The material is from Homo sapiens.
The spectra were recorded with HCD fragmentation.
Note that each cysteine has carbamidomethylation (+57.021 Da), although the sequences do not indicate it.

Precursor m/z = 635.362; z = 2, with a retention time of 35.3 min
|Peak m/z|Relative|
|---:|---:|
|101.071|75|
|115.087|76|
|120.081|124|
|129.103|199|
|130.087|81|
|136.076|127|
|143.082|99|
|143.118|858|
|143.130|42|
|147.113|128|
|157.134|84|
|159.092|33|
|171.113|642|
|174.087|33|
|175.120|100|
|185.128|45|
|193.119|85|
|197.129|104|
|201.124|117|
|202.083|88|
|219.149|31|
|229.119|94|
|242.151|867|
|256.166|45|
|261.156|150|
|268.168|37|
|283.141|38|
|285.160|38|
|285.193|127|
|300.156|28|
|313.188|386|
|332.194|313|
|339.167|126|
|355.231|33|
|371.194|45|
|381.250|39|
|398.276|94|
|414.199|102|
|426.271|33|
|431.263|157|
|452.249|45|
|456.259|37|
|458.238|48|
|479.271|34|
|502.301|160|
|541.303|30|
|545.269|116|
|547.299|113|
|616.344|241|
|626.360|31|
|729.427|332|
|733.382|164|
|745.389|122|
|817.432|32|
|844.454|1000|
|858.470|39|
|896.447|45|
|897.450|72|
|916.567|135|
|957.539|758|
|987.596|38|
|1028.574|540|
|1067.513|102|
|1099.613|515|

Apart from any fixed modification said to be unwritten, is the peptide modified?
No reportable modification.

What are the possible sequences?
GIAALDLNAVANK
Estimated confidence: firm, 99%

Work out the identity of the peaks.
115.087 [internal AA-CO], 129.103 [y1-H2O], 130.087 [y1-NH3], 143.082 [internal AA], 143.118 [a2], 147.113 [y1], 157.134 [internal IA-CO], 171.113 [b2], 185.128 [internal IA], 201.124 [internal LD-CO], 229.119 [internal LD], 242.151 [b3], 256.166 [internal IAA], 261.156 [y2], 285.193 [a4], 300.156 [internal ALD], 313.188 [b4], 332.194 [y3], 371.194 [internal AALD], 398.276 [a5], 414.199 [internal DLNA], 426.271 [b5], 431.263 [y4], 479.271 [y9 2+], 502.301 [y5], 541.303 [b6], 616.344 [y6], 626.360 [parent-H2O 2+], 729.427 [y7], 844.454 [y8], 957.539 [y9], 1028.574 [y10], 1099.613 [y11]

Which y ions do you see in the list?
y1, y2, y3, y4, y5, y6, y7, y8, y9, y10 and y11.

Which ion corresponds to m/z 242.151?
It is b3 at m/z 242.151: the first 3 residues (GIA), charge 1+.